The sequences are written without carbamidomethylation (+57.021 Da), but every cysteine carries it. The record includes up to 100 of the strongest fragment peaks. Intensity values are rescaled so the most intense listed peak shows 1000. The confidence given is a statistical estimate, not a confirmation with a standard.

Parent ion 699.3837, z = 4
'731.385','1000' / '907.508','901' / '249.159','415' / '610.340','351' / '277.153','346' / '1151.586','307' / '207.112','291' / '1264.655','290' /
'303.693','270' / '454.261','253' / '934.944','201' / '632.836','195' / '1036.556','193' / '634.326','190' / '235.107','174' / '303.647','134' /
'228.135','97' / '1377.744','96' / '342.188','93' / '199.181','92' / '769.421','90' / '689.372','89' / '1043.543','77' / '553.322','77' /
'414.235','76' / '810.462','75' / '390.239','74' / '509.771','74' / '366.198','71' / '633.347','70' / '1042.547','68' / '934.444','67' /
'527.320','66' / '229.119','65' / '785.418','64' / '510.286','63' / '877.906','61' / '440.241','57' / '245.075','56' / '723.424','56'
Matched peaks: y3 (440.241); y4 (553.322); y5 (610.340); y6 (723.424); y7 (810.462); y8 (907.508); y8++ (454.261); y9 (1036.556); y10 (1151.586); y11 (1264.655); y11++ (632.836); y12 (1377.744); y12++ (689.372); b4 (414.235); b5 (527.320); b8 (785.418); b11 (1042.547); y9-H2O++ (509.771); b5-NH3 (510.286); int(NL) (228.135); int(LD) (229.119); int(DE) (245.075); int(LY-CO) (249.159); int(LY) (277.153); int(LYI) (390.239); b11 isotope (1043.543)
Top hit: LATQIGSNLSGVLYILDEPSIGLHQR
Confidence: firm
Competing matches: none in contention
PTMs: none
Chemical formula: C124H204N34O39
Calculated monoisotopic mass: 2793.5025 Da
Error: +1.1 ppm
Bonds covered: 14 of 25
From protein: UvrABC system protein A (uvrA, P72481)
Location: 499-524

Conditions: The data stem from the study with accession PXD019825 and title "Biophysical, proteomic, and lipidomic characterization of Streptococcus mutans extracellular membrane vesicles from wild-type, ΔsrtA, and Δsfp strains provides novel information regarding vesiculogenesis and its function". Organism of origin: Streptococcus mutans serotype C. The sample: material: cytoplasmic membrane; medium: Terleckyj defined medium; genotype: wild type. Enzyme: trypsin. Instrument used: Q Exactive HF.